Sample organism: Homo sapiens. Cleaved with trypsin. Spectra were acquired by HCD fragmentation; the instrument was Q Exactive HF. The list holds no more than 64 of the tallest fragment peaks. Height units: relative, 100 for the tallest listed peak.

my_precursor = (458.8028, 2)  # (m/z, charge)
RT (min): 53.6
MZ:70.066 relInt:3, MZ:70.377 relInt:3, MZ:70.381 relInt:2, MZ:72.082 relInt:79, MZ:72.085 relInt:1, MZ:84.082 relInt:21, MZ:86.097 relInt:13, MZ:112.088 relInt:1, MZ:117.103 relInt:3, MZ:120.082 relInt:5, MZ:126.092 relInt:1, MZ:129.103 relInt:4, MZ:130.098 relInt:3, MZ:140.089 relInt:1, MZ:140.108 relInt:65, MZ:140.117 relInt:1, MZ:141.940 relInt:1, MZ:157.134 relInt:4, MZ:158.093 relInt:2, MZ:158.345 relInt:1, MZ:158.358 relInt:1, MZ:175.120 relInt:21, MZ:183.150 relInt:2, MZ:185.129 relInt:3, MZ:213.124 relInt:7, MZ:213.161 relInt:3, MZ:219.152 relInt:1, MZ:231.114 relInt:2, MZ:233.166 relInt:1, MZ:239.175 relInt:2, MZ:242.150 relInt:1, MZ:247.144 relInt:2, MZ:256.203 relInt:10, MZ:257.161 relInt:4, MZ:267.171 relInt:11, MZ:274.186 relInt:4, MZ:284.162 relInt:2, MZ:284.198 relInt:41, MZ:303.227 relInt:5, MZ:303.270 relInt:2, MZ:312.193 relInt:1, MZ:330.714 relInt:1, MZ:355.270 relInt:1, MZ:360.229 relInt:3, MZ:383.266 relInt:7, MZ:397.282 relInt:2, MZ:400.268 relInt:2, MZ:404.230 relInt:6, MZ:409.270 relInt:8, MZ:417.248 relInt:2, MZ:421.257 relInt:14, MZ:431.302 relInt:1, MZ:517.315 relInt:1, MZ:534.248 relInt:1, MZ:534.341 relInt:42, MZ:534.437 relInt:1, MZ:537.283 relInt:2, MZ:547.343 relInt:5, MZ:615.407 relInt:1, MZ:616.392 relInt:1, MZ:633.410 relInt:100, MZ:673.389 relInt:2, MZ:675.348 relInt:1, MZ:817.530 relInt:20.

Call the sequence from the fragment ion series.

With a charge of 2+, the precursor at m/z 458.8028 amounts to 915.591 Da as a neutral molecule.

y-ion ladder, read starting at the C-terminus, from H2O plus a proton (19.018):
y1 175.120: +156.102 = R
y2 274.186: +99.066 = V
y3 421.257: +147.071 = F
y4 534.341: +113.084 = L/I
y5 633.410: +99.069 = V
y(n) 817.530: +184.120 = a gap consistent with A + L/I
Gap between the last y ion and the whole peptide (MH+): 99.07 = V

b-ion series, N-terminus onward, starting at 1.007 (a proton):
b(n) 284.198: +283.191 = unidentified residues
b(n) 383.266: +99.068 = V

These steps get as far as V<gap 184.120>VLFVR, leaving the gaps open. Mass does not tell L from I, so L stands for either.

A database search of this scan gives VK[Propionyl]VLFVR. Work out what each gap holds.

- K[Propionyl]: calculated 184.121, observed 184.120
The peptide's calculated mass is 915.591 Da.

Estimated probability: 90%
Peak assignments: 72.082: V immonium | 86.097: L/I immonium | 112.088: R-NH3 immonium | 120.082: F immonium | 158.093: y1-NH3+ | 175.120: y1+ | 213.161: VL internal | 219.152: FV-CO internal | 247.144: FV internal | 256.203: a2+ | 257.161: y2-NH3+ | 267.171: b2-NH3+ | 274.186: y2+ | 284.198: b2+ | 355.270: a3+ | 360.229: VLF internal | 383.266: b3+ | 397.282: K[Propionyl]VL internal | 404.230: y3-NH3+ | 409.270: y6++ | 421.257: y3+ | 517.315: y4-NH3+ | 534.341: y4+ | 633.410: y5+ | 817.530: y6+